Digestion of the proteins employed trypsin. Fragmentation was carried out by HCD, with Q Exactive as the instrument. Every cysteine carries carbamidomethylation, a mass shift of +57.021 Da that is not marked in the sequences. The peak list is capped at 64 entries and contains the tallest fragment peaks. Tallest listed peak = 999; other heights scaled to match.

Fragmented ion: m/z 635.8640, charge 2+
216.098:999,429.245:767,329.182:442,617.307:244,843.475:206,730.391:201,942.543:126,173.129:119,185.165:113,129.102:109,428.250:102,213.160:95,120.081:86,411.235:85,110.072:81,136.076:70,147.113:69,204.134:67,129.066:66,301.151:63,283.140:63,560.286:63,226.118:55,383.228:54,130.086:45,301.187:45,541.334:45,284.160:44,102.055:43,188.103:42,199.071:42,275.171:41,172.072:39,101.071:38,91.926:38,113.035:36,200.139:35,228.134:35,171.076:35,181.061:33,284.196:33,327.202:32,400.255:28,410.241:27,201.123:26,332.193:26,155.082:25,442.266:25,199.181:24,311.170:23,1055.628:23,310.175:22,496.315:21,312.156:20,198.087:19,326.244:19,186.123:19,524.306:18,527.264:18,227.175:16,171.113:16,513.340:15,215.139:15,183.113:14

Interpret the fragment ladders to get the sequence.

Given a precursor m/z of 635.8640 and a charge of 2+, the neutral mass equals 1269.713 Da.

y series, C-terminal end first, starting from the mass of water plus a proton (19.018):
y1 147.113: +128.095 = K
y2 204.134: +57.021 = G
y3 275.171: +71.037 = A
y4 332.193: +57.022 = G
y5 429.245: +97.052 = P
y6 560.286: +131.041 = M
y7 617.307: +57.021 = G
y8 730.391: +113.084 = L/I
y9 843.475: +113.084 = L/I
y10 942.543: +99.068 = V
y11 1055.628: +113.085 = L/I
MH+ minus the last y ion: 215.09 = a gap (could be N + T, or Q + S, in either order)

b ladder from the N-terminus, baseline proton = 1.007:
b2 216.098: +215.091 = a gap (could be N + T, or Q + S, in either order)
b3 329.182: +113.084 = L/I
b4 428.250: +99.068 = V
b5 541.334: +113.084 = L/I

Putting the steps together: (215.091 Da)LVLLGMPGAGK. This is not a full sequence. L = Leu or Ile.

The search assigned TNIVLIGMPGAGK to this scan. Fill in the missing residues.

TN weighs 215.091, for the gap of 215.091.
Its calculated mass is 1269.711 Da, and the precursor gives 1269.713.

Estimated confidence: 99%
Annotated peaks: b2 216.10; y5 429.25; b3 329.18; y7 617.31; y9 843.48; y8 730.39; y10 942.54; IV-28 internal 185.17; y1-18 129.10; b4 428.25; IV internal 213.16; y1 147.11; y2 204.13; GA internal 129.07; PGAG internal 283.14; y6 560.29; PGA internal 226.12; y1-17 130.09; a3 301.19; b5 541.33; a2 188.10; b2-17 199.07; y3 275.17; GA-28 internal 101.07; NI-28 internal 200.14; NI internal 228.13; LIG internal 284.20; NIV internal 327.20; a4 400.26; b4-18 410.24; y4 332.19; PG internal 155.08; LI-28 internal 199.18; b3-18 311.17; y11 1055.63; b3-17 312.16; b2-18 198.09; IVL internal 326.24; y2-18 186.12; b5-17 524.31; LI internal 227.18; IG internal 171.11; a5 513.34